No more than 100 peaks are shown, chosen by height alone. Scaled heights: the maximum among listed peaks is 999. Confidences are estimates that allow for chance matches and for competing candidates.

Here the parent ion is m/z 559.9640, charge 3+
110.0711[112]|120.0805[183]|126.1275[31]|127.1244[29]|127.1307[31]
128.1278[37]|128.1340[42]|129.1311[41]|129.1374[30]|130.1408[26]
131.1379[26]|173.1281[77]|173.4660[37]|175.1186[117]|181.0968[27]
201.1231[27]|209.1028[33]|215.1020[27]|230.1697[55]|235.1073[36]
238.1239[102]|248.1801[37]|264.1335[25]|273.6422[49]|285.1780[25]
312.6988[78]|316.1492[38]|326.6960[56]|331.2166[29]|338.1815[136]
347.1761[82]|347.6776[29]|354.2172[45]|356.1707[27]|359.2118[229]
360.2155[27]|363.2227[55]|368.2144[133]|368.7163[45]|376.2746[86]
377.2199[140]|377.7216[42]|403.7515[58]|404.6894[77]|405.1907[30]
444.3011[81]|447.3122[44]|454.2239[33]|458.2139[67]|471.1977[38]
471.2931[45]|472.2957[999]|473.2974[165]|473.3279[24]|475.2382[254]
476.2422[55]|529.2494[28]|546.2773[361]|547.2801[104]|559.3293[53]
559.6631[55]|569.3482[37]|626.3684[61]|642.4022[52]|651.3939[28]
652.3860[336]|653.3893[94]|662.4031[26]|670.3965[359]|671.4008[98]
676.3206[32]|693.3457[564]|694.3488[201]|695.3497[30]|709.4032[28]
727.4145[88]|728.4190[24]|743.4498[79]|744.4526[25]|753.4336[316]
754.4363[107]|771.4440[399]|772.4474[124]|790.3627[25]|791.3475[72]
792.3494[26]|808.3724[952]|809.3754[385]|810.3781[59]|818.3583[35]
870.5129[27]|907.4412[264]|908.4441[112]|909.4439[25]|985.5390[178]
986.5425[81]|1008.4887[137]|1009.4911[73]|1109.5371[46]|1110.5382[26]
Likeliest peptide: [TMT6plex]-ELPTTVDFAHYR
Confidence: 0.99
PTMs: a TMT 6/10/11-plex tag on the N-terminus; Elemental formula: C74[13C]4H117N18[15N]O22; Theoretical neutral mass: 1676.8725 Da; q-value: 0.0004; From protein: ATP synthase subunit d, mitochondrial (CTHT_0014470, G0S1Q8); Measured neutral mass: 1676.870 Da
What each peak is:
  175.1186 y1
  338.1815 y2
  475.2382 y3
  238.1239 y3^2
  546.2773 y4
  273.6422 y4^2
  693.3457 y5
  347.1761 y5^2
  808.3724 y6
  404.6894 y6^2
  907.4412 y7
  454.2239 y7^2
  1008.4887 y8
  1109.5371 y9
  359.2118 b1
  472.2957 b2
  569.3482 b3
  670.3965 b4
  771.4440 b5
  870.5129 b6
  985.5390 b7
  458.2139 y3-NH3
  529.2494 y4-NH3
  676.3206 y5-NH3
  790.3627 y6-H2O
  791.3475 y6-NH3
  652.3860 b4-H2O
  753.4336 b5-H2O
  331.2166 a1
  444.3011 a2
  642.4022 a4
  743.4498 a5
  173.1281 internal TV-CO
  201.1231 internal TV
  209.1028 internal AH
  215.1020 internal VD
  316.1492 internal TVD
  356.1707 internal FAH
  471.1977 internal DFAH
  110.0711 imm(H)
  120.0805 imm(F)
  230.1697 whole tag
  126.1275 tag reporter
  127.1244 tag reporter
  127.1307 tag reporter
  128.1278 tag reporter
  128.1340 tag reporter
  129.1311 tag reporter
  129.1374 tag reporter
  130.1408 tag reporter
  131.1379 tag reporter
  347.6776 y5^2 iso1
  360.2155 b1 iso1
  405.1907 y6^2 iso1
  473.2974 b2 iso1
  476.2422 y3 iso1
  547.2801 y4 iso1
  653.3893 b4-H2O iso1
  671.4008 b4 iso1
  694.3488 y5 iso1
  695.3497 y5 iso2
  744.4526 a5 iso1
  754.4363 b5-H2O iso1
  772.4474 b5 iso1
  792.3494 y6-NH3 iso1
  809.3754 y6 iso1
  810.3781 y6 iso2
  908.4441 y7 iso1
  909.4439 y7 iso2
  986.5425 b7 iso1
  1009.4911 y8 iso1
  1110.5382 y9 iso1

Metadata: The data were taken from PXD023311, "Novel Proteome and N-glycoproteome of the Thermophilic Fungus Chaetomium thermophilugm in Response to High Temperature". Source species: Thermochaetoides thermophila. Recorded for this sample: strain: CGMCC 3.17990; material: mycelium; medium: CCM medium; time: 3 days growth; temperature: 30, 50 and 55 °C mixed in one TMT set; fraction: 2. The peptides result from digestion with trypsin. Instrument: Q Exactive Plus (fragmentation by HCD).